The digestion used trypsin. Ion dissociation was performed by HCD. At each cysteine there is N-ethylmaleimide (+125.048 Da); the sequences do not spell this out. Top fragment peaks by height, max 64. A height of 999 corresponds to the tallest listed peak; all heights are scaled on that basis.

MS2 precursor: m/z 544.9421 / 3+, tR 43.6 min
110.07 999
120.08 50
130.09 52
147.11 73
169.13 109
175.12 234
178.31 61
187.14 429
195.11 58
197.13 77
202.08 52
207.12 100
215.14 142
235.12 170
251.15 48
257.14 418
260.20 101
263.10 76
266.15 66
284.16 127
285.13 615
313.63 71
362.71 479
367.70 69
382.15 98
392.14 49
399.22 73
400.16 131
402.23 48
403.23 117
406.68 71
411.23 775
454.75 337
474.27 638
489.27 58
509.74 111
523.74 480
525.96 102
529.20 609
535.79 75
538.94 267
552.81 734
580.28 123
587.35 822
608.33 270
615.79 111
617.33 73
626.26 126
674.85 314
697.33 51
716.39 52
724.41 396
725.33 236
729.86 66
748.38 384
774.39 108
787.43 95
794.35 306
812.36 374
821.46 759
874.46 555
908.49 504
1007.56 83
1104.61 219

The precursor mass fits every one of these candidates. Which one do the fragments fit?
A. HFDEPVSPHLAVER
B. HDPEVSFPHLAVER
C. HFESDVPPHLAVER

Choice A (HFDEPVSPHLAVER). Matched b and y fragment ions: 28 for A, 15 for B and 17 for C.

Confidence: 99%
Peak labels: H immonium 110.07, F immonium 120.08, internal PV-CO 169.13, y1+ 175.12, internal PV 197.13, internal PH-CO 207.12, internal PH 235.12, internal HL 251.15, a2+ 257.14, internal FD 263.10, internal PVS-H2O 266.15, internal PVS 284.16, b2+ 285.13, b5++ 313.63, y6++ 362.71, b3-H2O+ 382.15, b3+ 400.16, y7-H2O++ 402.23, y3+ 403.23, b7++ 406.68, y7++ 411.23, y8++ 454.75, y4+ 474.27, b9++ 523.74, b4+ 529.20, parent-H2O+++ 538.94, y10++ 552.81, b10++ 580.28, y5+ 587.35, y11-H2O++ 608.33, b11++ 615.79, y11++ 617.33, b5+ 626.26, y12++ 674.85, a6+ 697.33, y6+ 724.41, b6+ 725.33, b13++ 729.86, y13++ 748.38, b7-H2O+ 794.35, b7+ 812.36, y7+ 821.46, y8+ 908.49, y9+ 1007.56, y10+ 1104.61